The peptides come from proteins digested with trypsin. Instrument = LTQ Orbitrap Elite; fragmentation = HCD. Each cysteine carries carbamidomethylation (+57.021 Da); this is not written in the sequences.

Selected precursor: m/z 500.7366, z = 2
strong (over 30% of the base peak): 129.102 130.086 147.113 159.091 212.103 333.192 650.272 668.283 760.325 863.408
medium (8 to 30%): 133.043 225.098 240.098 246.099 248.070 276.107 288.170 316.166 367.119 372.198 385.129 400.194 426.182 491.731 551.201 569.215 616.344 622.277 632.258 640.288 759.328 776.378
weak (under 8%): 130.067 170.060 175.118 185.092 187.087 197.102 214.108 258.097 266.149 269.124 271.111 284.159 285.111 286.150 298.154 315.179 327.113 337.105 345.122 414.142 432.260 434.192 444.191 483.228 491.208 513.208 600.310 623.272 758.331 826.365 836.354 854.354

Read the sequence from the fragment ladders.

The 2+ precursor ion, m/z 500.7366, has neutral mass 999.459 Da.

y ladder, read from the C-terminal end, beginning with water plus a proton (19.018):
y1 147.113: +128.095 = K
y2 333.192: +186.079 = W
y3 432.260: +99.068 = V
y5 616.344: +184.084 = maybe P + S; order not shown
y6 776.378: +160.034 = C(+57.02)
y7 863.408: +87.030 = S
The gap from the last y ion to the whole peptide (MH+) is 137.06, which corresponds to H

b series, reading in from the N-terminus, initial value a proton (1.007):
b2 225.098: +224.091 = maybe H + S; order not shown
b3 385.129: +160.031 = C(+57.02)
b5 569.215: +184.086 = maybe P + S; order not shown
b6 668.283: +99.068 = V
b7 854.354: +186.071 = W
Step from the final b ion to the whole peptide (MH+ - H2O): 128.10 = K

From these steps alone: HSC[184.086 Da]VWK.

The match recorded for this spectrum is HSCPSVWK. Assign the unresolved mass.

Gap 184.086 -> PS (184.085)
Whole peptide: calculated 999.460 Da, measured 999.459.

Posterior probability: 99%
Peak annotations: y1 (147.11), y2 (333.19), y3 (432.26), y5 (616.34), y6 (776.38), y7 (863.41), b2 (225.10), b3 (385.13), b5 (569.22), b5++ (285.11), b6 (668.28), b7 (854.35), y1-H2O (129.10), y1-NH3 (130.09), y2-H2O (315.18), y2-NH3 (316.17), b3-H2O (367.12), b5-H2O (551.20), b5-H2O++ (276.11), b6-H2O (650.27), b7-H2O (836.35), a2 (197.10), a6 (640.29), a7 (826.37), parent-H2O++ (491.73), internal PS (185.09), internal SC (248.07), internal PSV-H2O (266.15), internal PSV (284.16), internal SCP-H2O (327.11), internal SCP (345.12), internal CPSV (444.19), imm. C(cam) (133.04), imm. W (159.09)